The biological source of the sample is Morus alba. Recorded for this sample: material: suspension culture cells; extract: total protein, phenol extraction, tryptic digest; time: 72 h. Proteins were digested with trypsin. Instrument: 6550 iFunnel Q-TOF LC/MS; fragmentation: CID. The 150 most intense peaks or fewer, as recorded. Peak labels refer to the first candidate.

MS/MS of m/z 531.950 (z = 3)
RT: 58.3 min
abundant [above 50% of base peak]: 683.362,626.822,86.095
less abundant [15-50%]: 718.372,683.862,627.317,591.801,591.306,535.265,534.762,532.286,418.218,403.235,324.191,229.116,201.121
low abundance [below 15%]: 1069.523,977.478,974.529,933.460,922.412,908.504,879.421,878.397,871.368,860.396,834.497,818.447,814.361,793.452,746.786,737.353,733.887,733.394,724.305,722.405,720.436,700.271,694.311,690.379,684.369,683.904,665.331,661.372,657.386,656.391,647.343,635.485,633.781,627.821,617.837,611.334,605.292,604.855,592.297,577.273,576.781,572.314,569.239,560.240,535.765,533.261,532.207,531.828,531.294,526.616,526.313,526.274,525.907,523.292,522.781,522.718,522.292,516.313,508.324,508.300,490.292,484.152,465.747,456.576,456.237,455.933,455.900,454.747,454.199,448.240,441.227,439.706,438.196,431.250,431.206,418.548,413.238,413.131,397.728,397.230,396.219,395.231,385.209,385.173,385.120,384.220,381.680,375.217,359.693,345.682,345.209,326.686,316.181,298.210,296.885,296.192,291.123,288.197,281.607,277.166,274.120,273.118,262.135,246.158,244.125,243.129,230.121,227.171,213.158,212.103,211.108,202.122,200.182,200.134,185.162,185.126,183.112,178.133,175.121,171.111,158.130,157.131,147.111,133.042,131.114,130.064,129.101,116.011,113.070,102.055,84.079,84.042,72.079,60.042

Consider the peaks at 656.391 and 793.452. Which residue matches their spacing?
The gap is 137.061, which matches histidine (H), residue mass 137.059.

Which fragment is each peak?
mz,ion
147.11,y1
262.14,y2
375.22,y3
656.39,y6
793.45,y7
397.23,y7^2
454.75,y8^2
534.76,y9^2
591.31,y10^2
626.82,y11^2
418.22,y11^3
683.36,y12^2
229.12,b2
413.24,b4
526.31,b5
129.10,y1-H2O
244.13,y2-H2O
211.11,b2-H2O
324.19,b3-H2O
395.23,b4-H2O
102.06,a1
201.12,a2
526.27,prec-NH3^3
157.13,int. LA-CO
185.13,int. LA
185.16,int. VL-CO
213.16,int. VL
274.12,int. LC[+57.0215]
298.21,int. LAL
72.08,Imm-V
86.10,Imm-L/I
133.04,Imm-C(cam)
202.12,a2+i
230.12,b2+i
397.73,y7^2+i
418.55,y11^3+i
535.27,y9^2+i
535.77,y9^2+2i
683.86,y12^2+i
684.37,y12^2+2i

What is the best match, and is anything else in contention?
EVLALC[+57.0215]DHPAILDK
Match probability: 99%
Competing matches: -